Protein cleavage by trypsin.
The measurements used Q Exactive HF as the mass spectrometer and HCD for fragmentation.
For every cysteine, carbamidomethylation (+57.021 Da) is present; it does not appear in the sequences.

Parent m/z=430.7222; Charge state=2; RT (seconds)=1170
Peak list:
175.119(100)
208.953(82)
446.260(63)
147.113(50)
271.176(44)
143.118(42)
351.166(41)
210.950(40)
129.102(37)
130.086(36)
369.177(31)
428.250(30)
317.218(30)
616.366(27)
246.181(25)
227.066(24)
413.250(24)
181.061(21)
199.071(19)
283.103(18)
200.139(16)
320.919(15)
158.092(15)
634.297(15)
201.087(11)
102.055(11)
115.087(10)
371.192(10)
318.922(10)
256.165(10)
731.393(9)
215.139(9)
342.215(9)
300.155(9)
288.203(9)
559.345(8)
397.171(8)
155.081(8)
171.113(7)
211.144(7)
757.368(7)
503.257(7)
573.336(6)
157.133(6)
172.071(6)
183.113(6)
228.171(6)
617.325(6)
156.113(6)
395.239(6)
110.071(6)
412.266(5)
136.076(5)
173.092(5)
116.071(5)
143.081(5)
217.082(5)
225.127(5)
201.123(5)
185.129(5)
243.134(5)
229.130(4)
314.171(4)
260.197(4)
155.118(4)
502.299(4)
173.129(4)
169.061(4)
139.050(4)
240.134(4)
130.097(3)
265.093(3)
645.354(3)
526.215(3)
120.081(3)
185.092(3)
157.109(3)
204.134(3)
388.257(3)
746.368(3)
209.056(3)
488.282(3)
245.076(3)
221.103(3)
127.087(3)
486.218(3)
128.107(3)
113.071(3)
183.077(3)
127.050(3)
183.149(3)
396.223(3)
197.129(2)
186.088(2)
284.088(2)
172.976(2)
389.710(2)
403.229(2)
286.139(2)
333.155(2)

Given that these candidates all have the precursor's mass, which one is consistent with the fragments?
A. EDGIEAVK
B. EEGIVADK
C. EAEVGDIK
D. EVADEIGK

A

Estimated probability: 99%
Annotation: 102.055: a1, 129.102: y1-H2O, 130.086: y1-NH3, 147.113: y1, 217.082: a2, 227.066: b2-H2O, 228.171: y2-H2O, 245.076: b2, 246.181: y2, 284.088: b3-H2O, 286.139: internal DGI, 300.155: internal GIE, 314.171: internal IEA, 317.218: y3, 371.192: internal GIEA, 397.171: b4-H2O, 428.250: y4-H2O, 446.260: y4, 526.215: b5-H2O, 559.345: y5, 616.366: y6, 731.393: y7